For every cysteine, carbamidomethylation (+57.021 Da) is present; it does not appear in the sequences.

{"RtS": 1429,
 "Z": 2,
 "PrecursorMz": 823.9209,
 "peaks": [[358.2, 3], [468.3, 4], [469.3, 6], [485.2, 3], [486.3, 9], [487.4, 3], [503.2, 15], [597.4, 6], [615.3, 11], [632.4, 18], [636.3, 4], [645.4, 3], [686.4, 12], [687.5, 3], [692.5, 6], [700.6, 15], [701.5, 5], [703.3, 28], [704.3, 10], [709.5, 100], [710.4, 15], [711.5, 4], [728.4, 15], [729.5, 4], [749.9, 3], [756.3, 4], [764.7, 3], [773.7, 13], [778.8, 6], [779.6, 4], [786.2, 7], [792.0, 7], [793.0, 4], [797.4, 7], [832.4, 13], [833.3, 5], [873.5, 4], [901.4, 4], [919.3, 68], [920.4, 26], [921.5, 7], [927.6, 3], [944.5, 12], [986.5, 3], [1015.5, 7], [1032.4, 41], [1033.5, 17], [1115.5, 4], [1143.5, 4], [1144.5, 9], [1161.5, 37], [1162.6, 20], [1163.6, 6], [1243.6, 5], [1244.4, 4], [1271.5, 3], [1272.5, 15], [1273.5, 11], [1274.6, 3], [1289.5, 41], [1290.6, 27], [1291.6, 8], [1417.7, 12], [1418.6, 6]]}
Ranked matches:
1) TKKQELSEAEQAT(fo)R 0.80
Peaks accounted for:
358.2,b3
468.3,b4-H2O
469.3,b4-NH3
485.2,y4-H2O
486.3,b4
487.4,b4 M+1
503.2,y4
597.4,b5-H2O
615.3,b5
632.4,y5
645.4,y11 2+
686.4,y6-NH3
687.5,y6-NH3 M+1
703.3,y6
704.3,y6 M+1
709.5,y12 2+
728.4,b6
729.5,b6 M+1
773.7,y13 2+
797.4,b7-H2O
832.4,y7
833.3,y7 M+1
901.4,y8-H2O
919.3,y8
920.4,y8 M+1
927.6,b8-NH3
944.5,b8
1032.4,y9
1033.5,y9 M+1
1143.5,y10-H2O
1144.5,b10 or y10-NH3
1161.5,y10
1162.6,y10 M+1
1271.5,y11-H2O
1272.5,y11-NH3 or b11
1289.5,y11
1290.6,y11 M+1
1417.7,y12
1418.6,y12 M+1

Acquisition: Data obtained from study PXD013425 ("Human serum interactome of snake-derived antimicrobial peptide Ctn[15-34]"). The origin of the sample is Homo sapiens. The study identifies human serum proteins that bind the snake-derived antimicrobial peptide Ctn[15-34], to understand its serum stability. Serum proteins were captured by affinity purification using a biotinylated Ahx-Ctn[15-34] bait, compared with control pull-downs, in triplicate. Digested with trypsin. The instrument in this experiment was LTQ Orbitrap Velos; ions were fragmented by CID. Fragment tolerance: 0.5 m/z.